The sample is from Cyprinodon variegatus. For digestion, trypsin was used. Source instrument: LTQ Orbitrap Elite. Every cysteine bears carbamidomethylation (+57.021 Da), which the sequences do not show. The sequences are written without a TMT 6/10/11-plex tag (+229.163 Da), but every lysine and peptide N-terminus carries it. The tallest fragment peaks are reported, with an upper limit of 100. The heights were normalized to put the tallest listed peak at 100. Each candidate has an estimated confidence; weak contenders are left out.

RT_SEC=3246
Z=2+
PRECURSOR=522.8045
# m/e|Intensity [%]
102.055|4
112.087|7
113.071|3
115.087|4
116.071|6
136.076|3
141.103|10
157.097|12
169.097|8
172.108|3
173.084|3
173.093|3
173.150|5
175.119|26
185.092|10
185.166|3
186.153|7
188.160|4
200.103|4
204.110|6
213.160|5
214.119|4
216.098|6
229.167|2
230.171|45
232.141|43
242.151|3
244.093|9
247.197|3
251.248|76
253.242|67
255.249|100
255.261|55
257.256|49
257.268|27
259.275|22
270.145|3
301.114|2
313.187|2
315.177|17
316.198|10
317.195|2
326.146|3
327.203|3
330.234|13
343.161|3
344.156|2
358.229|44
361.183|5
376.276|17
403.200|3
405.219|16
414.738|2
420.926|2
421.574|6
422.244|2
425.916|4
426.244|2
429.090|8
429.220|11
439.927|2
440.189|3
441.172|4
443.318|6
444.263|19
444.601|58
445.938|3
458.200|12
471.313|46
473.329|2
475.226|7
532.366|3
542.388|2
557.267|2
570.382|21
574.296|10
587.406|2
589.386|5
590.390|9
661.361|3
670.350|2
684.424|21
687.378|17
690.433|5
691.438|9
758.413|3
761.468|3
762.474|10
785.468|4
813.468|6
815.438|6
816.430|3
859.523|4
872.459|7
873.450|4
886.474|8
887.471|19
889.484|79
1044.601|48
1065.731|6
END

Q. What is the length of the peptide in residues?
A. Residues: 7.

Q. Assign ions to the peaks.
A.
y1 175.119
y2 232.141
y3 361.183
y4 475.226
y5 574.296
y6 687.378
b1 358.229
b2 471.313
b3 570.382
b4 684.424
b5 813.468
y3-NH3 344.156
y4-NH3 458.200
y5-NH3 557.267
y6-NH3 670.350
a1 330.234
a2 443.318
a3 542.388
a5 785.468
precursor 1044.601
int. NEG 301.114
int. LVN 327.203
int. VNE 343.161
imm E 102.055
imm R-NH3 112.087
cleaved tag 230.171

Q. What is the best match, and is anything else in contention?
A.
  QLVNEGR 99%